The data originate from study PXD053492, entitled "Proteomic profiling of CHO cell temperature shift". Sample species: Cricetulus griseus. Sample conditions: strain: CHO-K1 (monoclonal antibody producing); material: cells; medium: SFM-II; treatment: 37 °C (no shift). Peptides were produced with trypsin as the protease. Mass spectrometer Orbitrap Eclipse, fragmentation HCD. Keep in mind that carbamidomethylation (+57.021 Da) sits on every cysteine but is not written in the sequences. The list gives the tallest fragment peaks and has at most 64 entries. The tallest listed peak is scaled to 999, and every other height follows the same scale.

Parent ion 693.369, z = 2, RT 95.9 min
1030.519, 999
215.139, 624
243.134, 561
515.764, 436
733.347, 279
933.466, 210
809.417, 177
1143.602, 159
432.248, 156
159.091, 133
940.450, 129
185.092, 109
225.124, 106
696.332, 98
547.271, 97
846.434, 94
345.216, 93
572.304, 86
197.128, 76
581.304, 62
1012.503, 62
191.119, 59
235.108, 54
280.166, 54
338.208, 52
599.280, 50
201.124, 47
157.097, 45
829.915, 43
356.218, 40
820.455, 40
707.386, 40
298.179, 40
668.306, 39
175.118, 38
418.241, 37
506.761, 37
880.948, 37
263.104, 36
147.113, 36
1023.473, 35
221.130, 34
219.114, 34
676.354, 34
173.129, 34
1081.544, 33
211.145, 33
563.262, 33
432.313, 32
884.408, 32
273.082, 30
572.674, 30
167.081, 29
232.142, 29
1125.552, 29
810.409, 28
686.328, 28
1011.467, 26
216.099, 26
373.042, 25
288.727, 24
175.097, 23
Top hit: EILPSIWDSPTK
Assignment confidence: 99%
Next best: none found
PTMs: none; Molecular formula: C64H100N14O20; Calculated mass: 1384.7238 Da; Intensity explained: 74%; Bonds covered: 9 of 11; Neutral mass: 1384.723 Da
Assigned peaks:
  147.113 y1
  157.097 int PS-CO
  159.091 immonium W
  167.081 int PS-H2O
  173.129 int SI-CO
  185.092 int PS
  201.124 int SI
  211.145 int LP
  215.139 a2
  225.124 b2-H2O
  243.134 b2
  338.208 b3-H2O
  345.216 y3
  356.218 b3
  432.248 y4
  506.761 y9-H2O 2+
  515.764 y9 2+
  547.271 y5
  572.304 y10 2+
  599.280 int PSIWD
  733.347 y6
  846.434 y7
  933.466 y8
  1012.503 y9-H2O
  1030.519 y9
  1143.602 y10